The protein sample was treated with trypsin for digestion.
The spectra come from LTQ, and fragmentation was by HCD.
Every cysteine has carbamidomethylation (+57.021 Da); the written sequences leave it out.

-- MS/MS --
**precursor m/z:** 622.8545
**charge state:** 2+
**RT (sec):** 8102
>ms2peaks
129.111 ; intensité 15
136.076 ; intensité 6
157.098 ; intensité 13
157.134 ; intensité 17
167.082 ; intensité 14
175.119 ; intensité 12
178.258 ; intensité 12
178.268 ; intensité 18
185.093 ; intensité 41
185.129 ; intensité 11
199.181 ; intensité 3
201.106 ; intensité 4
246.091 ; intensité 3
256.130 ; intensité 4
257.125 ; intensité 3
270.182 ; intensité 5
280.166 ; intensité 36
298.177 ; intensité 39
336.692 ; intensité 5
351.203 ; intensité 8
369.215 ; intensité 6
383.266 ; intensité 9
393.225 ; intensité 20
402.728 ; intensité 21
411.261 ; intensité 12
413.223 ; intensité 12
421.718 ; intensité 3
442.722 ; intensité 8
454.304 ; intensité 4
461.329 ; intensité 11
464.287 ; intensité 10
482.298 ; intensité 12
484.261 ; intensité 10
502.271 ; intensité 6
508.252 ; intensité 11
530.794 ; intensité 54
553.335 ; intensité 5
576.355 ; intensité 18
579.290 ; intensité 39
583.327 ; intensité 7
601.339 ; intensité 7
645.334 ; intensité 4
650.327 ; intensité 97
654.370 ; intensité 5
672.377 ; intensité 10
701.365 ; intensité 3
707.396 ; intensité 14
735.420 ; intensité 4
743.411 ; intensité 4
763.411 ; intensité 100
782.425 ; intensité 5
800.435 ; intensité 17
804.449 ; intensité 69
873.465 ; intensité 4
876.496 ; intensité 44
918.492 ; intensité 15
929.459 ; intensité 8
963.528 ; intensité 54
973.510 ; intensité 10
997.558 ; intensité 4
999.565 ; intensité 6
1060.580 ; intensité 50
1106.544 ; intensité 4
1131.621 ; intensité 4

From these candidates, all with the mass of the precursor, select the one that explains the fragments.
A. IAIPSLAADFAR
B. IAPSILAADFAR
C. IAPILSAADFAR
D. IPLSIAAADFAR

Choose B, IAPSILAADFAR.

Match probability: 99%
Assignments: int PS-CO (157.098) | a2 (157.134) | int PS-H2O (167.082) | y1 (175.119) | int PS (185.093) | b2 (185.129) | int APS (256.130) | int PSI-H2O (280.166) | int PSI (298.177) | b4-H2O (351.203) | b4 (369.215) | y3 (393.225) | int PSIL (411.261) | a5 (454.304) | b5-H2O (464.287) | b5 (482.298) | y4 (508.252) | y10²⁺ (530.794) | int PSILAA (553.335) | y5 (579.290) | y6 (650.327) | y7 (763.411) | y8 (876.496) | y9 (963.528) | y10 (1060.580) | y11 (1131.621)